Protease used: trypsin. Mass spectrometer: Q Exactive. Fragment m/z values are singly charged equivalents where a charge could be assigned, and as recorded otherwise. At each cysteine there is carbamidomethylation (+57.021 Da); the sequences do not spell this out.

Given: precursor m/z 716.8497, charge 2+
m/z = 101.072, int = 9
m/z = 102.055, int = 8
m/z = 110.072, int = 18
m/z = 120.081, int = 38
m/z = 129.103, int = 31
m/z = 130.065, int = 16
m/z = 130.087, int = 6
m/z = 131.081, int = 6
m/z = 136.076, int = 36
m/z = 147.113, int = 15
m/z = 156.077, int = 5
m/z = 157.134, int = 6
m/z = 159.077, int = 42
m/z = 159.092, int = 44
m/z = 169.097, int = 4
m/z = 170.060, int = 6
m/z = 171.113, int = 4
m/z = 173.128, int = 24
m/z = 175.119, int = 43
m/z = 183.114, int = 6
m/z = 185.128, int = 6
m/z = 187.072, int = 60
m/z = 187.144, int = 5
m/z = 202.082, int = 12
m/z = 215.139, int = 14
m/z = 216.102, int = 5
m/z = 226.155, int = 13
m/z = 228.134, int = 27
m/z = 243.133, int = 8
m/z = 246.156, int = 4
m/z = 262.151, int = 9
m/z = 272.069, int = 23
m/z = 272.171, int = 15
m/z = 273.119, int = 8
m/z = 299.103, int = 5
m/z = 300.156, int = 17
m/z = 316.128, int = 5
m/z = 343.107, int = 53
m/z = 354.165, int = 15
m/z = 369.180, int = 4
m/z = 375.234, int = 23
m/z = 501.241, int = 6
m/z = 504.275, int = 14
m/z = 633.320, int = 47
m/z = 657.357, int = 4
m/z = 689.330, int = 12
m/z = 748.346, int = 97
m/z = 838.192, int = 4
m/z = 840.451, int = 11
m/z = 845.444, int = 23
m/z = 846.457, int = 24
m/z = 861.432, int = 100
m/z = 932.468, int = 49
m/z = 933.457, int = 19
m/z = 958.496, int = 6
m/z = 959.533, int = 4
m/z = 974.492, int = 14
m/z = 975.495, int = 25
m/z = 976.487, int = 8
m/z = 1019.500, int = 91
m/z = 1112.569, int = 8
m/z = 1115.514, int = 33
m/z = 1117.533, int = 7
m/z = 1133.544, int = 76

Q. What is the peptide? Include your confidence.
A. DALNSAIDEELSR
Estimated probability: 99%

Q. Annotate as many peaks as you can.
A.
  102.055 immonium E
  157.134 AL-CO internal
  159.077 a2
  175.119 y1
  185.128 AL internal
  187.072 b2
  202.082 NS internal
  215.139 EL-CO internal
  228.134 LN internal
  243.133 EL internal
  262.151 y2
  273.119 NSA internal
  300.156 b3
  375.234 y3
  504.275 y4
  633.320 y5
  748.346 y6
  861.432 y7
  932.468 y8
  1019.500 y9
  1133.544 y10